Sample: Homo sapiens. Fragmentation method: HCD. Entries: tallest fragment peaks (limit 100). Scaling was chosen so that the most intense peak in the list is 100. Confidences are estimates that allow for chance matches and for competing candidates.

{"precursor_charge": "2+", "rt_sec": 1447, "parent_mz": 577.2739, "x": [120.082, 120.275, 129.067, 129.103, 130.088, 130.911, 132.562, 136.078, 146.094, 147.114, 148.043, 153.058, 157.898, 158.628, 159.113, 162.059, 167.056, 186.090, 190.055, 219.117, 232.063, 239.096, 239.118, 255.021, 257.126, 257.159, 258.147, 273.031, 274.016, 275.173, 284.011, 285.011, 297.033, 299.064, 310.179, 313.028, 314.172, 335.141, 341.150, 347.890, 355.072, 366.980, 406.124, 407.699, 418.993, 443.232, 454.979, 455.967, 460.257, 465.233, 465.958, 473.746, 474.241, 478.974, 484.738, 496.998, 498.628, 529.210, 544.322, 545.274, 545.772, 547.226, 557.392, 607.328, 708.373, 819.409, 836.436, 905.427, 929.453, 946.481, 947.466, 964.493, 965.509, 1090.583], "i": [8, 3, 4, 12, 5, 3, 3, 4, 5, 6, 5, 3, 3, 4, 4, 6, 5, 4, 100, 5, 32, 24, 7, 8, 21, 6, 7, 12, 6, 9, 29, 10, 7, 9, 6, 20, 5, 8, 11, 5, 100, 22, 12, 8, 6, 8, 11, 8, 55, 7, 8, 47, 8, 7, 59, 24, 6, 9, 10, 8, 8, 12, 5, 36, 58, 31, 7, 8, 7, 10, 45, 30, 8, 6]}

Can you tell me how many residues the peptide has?
Its length is 9 residues.

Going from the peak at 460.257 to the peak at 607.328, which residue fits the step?
The distance between the peaks is 147.071, which fits the residue mass of phenylalanine (F), 147.068.

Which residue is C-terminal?
Lysine (K).

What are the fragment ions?
imm F	120.082
y1-H2O	129.103
y1-NH3	130.088
y1	147.114
a1	162.059
GQ internal	186.090
b1	190.055
QQ internal	257.126
y2-NH3	258.147
y2	275.173
y4-NH3	443.232
y4	460.257
y8-H2O^2	473.746
y8-NH3^2	474.241
b4-H2O	529.210
precursor-CH4SO^2	545.274
precursor-CH4SO^2 iso1	545.772
b4	547.226
y5	607.328
y6	708.373
y7-NH3	819.409
y7	836.436
y8-H2O	946.481
y8-NH3	947.466
y8	964.493

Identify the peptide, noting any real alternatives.
(ac)-M(ox)QQTFGQQK
Confidence in the match: firm
Next best: n/a